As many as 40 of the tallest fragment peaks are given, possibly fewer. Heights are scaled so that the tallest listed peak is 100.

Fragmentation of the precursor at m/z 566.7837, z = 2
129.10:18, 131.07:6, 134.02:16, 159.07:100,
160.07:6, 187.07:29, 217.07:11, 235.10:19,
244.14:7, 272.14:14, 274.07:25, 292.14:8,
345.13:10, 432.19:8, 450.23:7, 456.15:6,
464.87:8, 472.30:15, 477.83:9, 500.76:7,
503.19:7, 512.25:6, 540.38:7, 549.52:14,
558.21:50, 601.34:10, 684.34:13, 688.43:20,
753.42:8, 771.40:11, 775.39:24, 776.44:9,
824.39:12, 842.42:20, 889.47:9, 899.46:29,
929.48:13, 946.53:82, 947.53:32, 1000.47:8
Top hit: SVGNSSESLPR (almost certain, 99%)
Formula: C45H77N15O19; Intensity explained: 61%; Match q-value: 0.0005; Protein's organism: Ruminiclostridium cellulolyticum; Neutral mass: 1131.553 Da; Residues whose order the peaks leave open: S1-V2, S8-L9, P10-R11
Peaks accounted for:
159.07 a2
946.53 y9
558.21 precursor-H2O^2
947.53 y9 isotope
187.07 b2
775.39 y7
688.43 y6
472.30 y4
272.14 y2
929.48 y9-NH3
601.34 y5
776.44 y7 isotope
889.47 y8
464.87 y9-H2O^2
292.14 y5-H2O^2
244.14 b3

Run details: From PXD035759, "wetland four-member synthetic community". Conditions of this sample: organism: Ruminiclostridium cellulolyticum + Desulfovibrio vulgaris + Methanospirillum hungatei + Methanosaeta concilii; strain: H10 + Hildenborough + JF-1 + GP6; material: cells (quad-culture cell pellet); medium: modified VM medium with 10 g/L cellulose. Digestion of the proteins employed trypsin. Acquisition details: instrument LTQ Orbitrap Elite, fragmentation HCD. Fragment tolerance: 0.5 m/z.